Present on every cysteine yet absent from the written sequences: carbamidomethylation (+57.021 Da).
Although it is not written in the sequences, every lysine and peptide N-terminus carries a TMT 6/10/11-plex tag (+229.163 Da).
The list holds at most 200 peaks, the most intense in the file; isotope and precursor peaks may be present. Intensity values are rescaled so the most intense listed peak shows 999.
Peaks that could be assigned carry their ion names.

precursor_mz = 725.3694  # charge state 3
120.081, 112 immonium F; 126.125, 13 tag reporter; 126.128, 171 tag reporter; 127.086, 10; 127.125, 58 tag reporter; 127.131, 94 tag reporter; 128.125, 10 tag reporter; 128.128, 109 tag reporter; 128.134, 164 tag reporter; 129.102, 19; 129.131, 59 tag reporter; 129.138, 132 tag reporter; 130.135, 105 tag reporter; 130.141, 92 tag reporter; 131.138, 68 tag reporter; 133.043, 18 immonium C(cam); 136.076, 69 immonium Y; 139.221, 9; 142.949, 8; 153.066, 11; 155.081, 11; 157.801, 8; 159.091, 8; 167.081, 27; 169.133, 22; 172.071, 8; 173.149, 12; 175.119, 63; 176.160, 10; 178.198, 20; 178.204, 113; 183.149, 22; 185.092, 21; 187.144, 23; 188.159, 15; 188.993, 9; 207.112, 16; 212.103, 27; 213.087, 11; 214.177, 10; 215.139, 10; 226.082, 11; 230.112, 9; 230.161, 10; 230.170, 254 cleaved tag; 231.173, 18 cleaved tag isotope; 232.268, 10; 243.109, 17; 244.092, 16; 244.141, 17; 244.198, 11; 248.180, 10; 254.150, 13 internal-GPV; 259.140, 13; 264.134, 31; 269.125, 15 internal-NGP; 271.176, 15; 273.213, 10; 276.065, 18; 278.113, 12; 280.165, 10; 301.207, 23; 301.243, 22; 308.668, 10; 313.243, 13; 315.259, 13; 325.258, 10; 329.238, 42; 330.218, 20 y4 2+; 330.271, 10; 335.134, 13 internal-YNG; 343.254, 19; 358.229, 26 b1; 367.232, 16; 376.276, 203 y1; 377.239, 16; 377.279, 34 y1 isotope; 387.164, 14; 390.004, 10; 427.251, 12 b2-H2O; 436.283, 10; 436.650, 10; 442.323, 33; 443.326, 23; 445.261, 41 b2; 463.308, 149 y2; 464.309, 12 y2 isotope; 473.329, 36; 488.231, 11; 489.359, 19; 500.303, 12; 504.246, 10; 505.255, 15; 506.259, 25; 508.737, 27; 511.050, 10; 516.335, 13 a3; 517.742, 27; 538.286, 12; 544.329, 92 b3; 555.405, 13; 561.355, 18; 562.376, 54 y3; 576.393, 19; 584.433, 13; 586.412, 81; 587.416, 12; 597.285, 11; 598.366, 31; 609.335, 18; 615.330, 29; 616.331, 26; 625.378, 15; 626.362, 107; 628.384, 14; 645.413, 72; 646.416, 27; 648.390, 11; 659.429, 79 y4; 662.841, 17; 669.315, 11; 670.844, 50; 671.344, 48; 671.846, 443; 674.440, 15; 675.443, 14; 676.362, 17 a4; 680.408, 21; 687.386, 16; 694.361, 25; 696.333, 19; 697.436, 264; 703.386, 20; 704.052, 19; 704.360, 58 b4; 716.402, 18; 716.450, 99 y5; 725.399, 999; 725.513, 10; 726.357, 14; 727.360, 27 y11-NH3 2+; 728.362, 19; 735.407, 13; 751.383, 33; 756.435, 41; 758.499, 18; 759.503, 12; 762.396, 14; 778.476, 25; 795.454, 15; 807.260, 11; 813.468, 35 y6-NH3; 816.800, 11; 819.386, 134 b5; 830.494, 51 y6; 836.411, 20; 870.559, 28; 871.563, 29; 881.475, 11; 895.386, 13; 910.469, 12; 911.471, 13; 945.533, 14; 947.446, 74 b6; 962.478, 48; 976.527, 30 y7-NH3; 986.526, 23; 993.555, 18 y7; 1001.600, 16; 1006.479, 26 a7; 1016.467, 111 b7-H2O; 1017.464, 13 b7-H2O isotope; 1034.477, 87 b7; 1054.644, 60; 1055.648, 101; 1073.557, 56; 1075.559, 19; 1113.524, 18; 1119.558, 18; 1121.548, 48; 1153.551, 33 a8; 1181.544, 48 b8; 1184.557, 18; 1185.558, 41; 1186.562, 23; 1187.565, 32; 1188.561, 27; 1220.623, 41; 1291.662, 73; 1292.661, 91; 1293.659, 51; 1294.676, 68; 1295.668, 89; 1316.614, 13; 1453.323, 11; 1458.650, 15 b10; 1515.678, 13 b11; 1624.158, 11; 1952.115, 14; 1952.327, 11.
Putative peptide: QSVCDQSFYNGPVSK
Probability correct: 0.99
Modified residues: only the fixed ones
Calculated monoisotopic mass: 2173.0879 Da
Precursor error: -0.7 ppm
Matched intensity: 38%
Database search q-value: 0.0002
Protein's organism: Mus musculus
Residues the ladder does not order: none

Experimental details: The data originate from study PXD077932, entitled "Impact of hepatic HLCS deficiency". Sampled organism(s): Mus musculus. Recorded for this sample: run type: fraction series; material: liver; genotype: Hlcs floxed; time: 24 h fasted; tmt mix: eGFP-injected control and iCre-injected Hlcs liver knockout; fraction: 2. Protein digestion was performed with trypsin. Which instrument and fragmentation? Orbitrap Fusion Lumos and HCD.